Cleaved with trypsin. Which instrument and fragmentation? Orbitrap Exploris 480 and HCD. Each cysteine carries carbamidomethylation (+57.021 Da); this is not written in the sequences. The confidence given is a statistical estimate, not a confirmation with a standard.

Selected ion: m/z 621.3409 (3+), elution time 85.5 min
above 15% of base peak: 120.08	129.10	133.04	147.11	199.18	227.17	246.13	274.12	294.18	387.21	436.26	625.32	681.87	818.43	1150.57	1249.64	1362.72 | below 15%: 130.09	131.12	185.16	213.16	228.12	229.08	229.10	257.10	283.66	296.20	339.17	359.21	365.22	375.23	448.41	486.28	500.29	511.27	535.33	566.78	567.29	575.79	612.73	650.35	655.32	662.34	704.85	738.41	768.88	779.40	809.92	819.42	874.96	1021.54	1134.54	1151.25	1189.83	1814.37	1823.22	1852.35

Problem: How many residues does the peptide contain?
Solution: 16 residues long.

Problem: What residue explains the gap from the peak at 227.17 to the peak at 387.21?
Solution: A gap of 160.04 fits cysteine (C) with carbamidomethylation, residue mass 160.03.

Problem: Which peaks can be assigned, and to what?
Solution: 147.11 y1 | 294.18 y2 | 365.22 y3 | 436.26 y4 | 535.33 y5 | 650.35 y6 | 779.40 y7 | 1021.54 y9 | 511.27 y9++ | 1150.57 y10 | 575.79 y10++ | 1249.64 y11 | 625.32 y11++ | 1362.72 y12 | 681.87 y12++ | 738.41 y13++ | 818.43 y14++ | 874.96 y15++ | 227.17 b2 | 387.21 b3 | 500.29 b4 | 129.10 y1-H2O | 130.09 y1-NH3 | 566.78 y10-H2O++ | 567.29 y10-NH3++ | 809.92 y14-NH3++ | 199.18 a2 | 359.21 a3 | 185.16 int(IV-CO) | 213.16 int(IV) | 246.13 int(LC-CO) | 274.12 int(LC) | 486.28 int(CIIV) | 120.08 imm F | 133.04 imm C(cam)

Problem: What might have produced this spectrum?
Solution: LLCIIVENKEDVAAFK (firm, 99%)

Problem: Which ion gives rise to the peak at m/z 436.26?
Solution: The ion y4 accounts for m/z 436.26: the last 4 residues (AAFK), charge 1+.

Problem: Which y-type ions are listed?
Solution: y1, y2, y3, y4, y5, y6, y7, y9, y10, y11, y12, y13, y14 and y15.

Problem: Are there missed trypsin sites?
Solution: Missed sites: 1, after K9.

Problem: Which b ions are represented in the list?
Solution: b2, b3 and b4.